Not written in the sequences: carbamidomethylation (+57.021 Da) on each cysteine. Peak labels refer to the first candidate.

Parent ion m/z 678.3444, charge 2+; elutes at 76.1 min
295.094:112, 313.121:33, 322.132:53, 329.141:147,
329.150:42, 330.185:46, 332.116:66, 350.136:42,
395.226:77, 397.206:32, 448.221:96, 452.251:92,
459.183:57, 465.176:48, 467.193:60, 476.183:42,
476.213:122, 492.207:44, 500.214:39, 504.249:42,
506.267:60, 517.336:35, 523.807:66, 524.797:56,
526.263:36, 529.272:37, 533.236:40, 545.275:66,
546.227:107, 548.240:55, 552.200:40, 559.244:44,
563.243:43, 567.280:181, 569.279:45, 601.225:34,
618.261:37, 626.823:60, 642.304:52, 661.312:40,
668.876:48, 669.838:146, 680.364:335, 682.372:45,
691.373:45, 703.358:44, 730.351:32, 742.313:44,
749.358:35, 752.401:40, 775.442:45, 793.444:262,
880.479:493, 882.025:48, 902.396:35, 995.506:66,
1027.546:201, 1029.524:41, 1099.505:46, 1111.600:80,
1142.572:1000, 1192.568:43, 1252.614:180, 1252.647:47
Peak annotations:
y_3 +FTK: 395.226
y_4 +G: 452.251
y_5 +D: 567.280
y_6 +I: 680.364
y_7 +L: 793.444
y_8 +S: 880.479
y_9 +F: 1027.546
y_10 +D: 1142.572
b_3 +NVD: 329.141
b_4 +F: 476.213
b_5 +S: 563.243
y_7-H2O: 775.442
b_4-NH3: 459.183
b_5-NH3: 546.227
b_11-NH3: 1192.568
a_4: 448.221
p-NH3++: 669.838
internal-DFS: 350.136
Best candidate: NVDFSLIDGFTK
Estimated probability: 0.99
Modifications: none | Molecular formula: C62H94N14O20 | Precursor mass error: -1.9 ppm | Bond coverage: 8 of 11 | Measured neutral mass: 1354.674 Da | Stretches of unproven order: N1-V2, F10-K12

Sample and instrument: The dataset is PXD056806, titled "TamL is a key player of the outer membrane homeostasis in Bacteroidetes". The analysed material came from Flavobacterium johnsoniae. Conditions of this sample: medium: CYE medium. Digested with trypsin. Spectra from timsTOF Pro.